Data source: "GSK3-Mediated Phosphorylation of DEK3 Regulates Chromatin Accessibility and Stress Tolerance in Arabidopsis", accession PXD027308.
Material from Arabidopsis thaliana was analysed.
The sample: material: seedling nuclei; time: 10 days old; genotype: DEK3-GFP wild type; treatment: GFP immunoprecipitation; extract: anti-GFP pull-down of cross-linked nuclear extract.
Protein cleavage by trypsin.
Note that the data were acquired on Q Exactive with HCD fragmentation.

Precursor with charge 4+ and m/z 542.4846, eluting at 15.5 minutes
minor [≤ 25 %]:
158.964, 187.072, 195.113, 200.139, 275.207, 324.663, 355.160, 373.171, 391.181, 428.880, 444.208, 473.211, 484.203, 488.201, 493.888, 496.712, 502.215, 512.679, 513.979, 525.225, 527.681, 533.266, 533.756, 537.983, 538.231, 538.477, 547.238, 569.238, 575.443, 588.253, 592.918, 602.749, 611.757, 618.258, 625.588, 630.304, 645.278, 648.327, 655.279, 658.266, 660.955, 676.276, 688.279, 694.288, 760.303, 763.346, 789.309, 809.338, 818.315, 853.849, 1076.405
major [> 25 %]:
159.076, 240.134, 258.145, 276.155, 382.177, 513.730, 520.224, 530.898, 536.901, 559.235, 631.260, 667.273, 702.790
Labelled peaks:
| m/z | ion |
|---|---|
| 276.16 | y2 |
| 391.18 | y3 |
| 520.22 | y4 |
| 324.66 | y5++ |
| 763.35 | y6 |
| 382.18 | y6++ |
| 496.71 | y8++ |
| 547.24 | y9++ |
| 611.76 | y10++ |
| 676.28 | y11++ |
| 493.89 | y12+++ |
| 536.90 | y13+++ |
| 618.26 | y15+++ |
| 660.96 | y16+++ |
| 513.73 | y17++++ |
| 187.07 | b2 |
| 444.21 | b4 |
| 559.24 | b5 |
| 688.28 | b6 |
| 473.21 | b8++ |
| 588.25 | b10++ |
| 645.28 | b11++ |
| 702.79 | b12++ |
| 760.30 | b13++ |
| 592.92 | b15+++ |
| 631.26 | b16+++ |
| 258.15 | y2-H2O |
| 373.17 | y3-H2O |
| 502.22 | y4-H2O |
| 630.30 | y5-H2O |
| 488.20 | y8-NH3++ |
| 602.75 | y10-H2O++ |
| 667.27 | y11-H2O++ |
| 853.85 | y14-NH3++ |
| 159.08 | a2 |
| 537.98 | p-H2O++++ |
| 538.23 | p-NH3++++ |
| 200.14 | internal AK |
| 513.98 | y17++++ iso1 |
| 538.48 | p-NH3++++ iso1 |
Match: DAKEDEKEETNDDKEDEK - 99%
Modified residues: none
Theoretical neutral mass: 2165.9084 Da
Precursor mass error: +0.4 ppm
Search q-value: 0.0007
Order not fixed by the main ion series: E17-K18